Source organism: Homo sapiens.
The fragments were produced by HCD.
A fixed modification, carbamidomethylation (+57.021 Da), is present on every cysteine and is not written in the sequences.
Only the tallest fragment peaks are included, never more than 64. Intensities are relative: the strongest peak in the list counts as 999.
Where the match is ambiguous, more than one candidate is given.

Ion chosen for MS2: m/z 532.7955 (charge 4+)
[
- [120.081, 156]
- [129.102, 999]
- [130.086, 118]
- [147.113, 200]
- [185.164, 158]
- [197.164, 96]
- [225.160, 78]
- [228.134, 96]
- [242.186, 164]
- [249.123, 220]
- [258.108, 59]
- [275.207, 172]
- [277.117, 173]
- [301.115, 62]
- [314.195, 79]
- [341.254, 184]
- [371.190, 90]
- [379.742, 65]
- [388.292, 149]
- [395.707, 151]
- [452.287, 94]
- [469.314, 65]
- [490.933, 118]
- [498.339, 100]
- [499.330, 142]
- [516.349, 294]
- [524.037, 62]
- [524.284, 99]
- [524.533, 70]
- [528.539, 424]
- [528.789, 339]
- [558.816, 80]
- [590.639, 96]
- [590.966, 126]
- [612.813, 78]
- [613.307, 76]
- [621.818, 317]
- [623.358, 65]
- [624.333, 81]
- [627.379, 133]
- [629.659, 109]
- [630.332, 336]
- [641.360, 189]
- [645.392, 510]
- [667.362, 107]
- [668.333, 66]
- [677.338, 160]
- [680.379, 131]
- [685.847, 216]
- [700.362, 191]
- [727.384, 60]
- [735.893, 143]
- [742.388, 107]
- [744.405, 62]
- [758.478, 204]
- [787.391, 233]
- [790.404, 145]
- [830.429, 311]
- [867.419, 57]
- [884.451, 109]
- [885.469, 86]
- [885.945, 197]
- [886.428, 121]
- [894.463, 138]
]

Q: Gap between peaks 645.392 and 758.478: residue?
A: Here the gap is 113.086, a match for leucine or isoleucine (L/I) with its residue mass of 113.084.

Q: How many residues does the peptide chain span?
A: Number of residues: 18.

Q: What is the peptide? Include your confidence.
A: KLVQGDQDKTEQLEQLKK, 0.99

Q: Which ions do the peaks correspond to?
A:
129.102	y1-H2O+
130.086	y1-NH3+
147.113	y1+
225.160	b2-NH3+
228.134	internal VQ
242.186	b2+
258.108	internal EQ
275.207	y2+
301.115	internal QGD
314.195	y5-H2O++
341.254	b3+
371.190	internal EQL
379.742	y6++
388.292	y3+
452.287	b4-NH3+
469.314	b4+
498.339	y4-H2O+
516.349	y4+
528.539	parent-NH3++++
528.789	parent-NH3++++ 13C
558.816	y9++
612.813	b11-H2O++
613.307	b11-NH3++
621.818	b11++
624.333	b6-NH3+
627.379	y5-H2O+
629.659	y16+++
641.360	b6+
645.392	y5+
667.362	y17+++
677.338	b12-NH3++
680.379	y11++
685.847	b12++
735.893	y12-NH3++
742.388	b13++
744.405	y12++
758.478	y6+
830.429	y14++
867.419	b8-NH3+
884.451	b8+
885.945	y15-NH3++
894.463	y15++